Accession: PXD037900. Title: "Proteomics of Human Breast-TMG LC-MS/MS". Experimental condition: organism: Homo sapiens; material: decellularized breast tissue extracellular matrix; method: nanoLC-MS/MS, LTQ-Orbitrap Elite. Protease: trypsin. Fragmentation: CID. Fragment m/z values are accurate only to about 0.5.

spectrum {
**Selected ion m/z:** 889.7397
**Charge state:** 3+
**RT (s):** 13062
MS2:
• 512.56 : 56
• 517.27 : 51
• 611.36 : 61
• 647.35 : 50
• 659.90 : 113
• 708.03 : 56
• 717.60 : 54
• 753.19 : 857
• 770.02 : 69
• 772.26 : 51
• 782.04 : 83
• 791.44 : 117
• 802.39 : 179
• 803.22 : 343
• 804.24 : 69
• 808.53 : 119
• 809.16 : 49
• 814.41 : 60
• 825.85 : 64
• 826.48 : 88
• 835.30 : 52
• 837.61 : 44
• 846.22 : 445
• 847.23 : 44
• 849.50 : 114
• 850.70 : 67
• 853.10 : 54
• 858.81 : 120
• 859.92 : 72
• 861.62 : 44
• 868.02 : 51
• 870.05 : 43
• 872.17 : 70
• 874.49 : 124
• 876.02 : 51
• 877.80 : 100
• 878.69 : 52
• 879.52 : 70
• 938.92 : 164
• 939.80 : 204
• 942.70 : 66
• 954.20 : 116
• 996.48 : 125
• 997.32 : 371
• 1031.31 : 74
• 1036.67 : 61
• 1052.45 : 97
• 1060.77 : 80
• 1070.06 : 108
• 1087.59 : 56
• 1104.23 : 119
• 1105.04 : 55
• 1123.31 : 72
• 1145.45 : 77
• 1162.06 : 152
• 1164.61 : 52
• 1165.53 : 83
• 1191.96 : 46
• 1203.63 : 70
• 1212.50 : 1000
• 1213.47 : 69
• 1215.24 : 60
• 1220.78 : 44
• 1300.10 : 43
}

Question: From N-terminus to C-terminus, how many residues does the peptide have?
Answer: Length: 22 residues.

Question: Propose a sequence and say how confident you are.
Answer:
1. LMTDSQDWWPADFGHYGPQFIR	high, 99%

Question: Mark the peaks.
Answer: 717.60 [y6], 753.19 [y13++], 846.22 [y14++], 938.92 [y15++], 996.48 [y16++], 1060.77 [y17++], 1104.23 [y18++], 1212.50 [y20++], 808.53 [y20+++], 791.44 [b7], 825.85 [b14++], 659.90 [y11-H2O++], 1145.45 [b9-H2O]

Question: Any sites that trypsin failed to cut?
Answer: Zero.

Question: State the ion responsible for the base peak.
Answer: m/z 1212.50 is assigned as y20++, that is, the last 20 residues (TDSQDWWPADFGHYGPQFIR), charge 2+.

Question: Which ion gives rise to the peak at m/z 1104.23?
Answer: The signal at m/z 1104.23 is annotated y18++: the last 18 residues (SQDWWPADFGHYGPQFIR), charge 2+.

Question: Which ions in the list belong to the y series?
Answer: y6, y13, y14, y15, y16, y17, y18 and y20.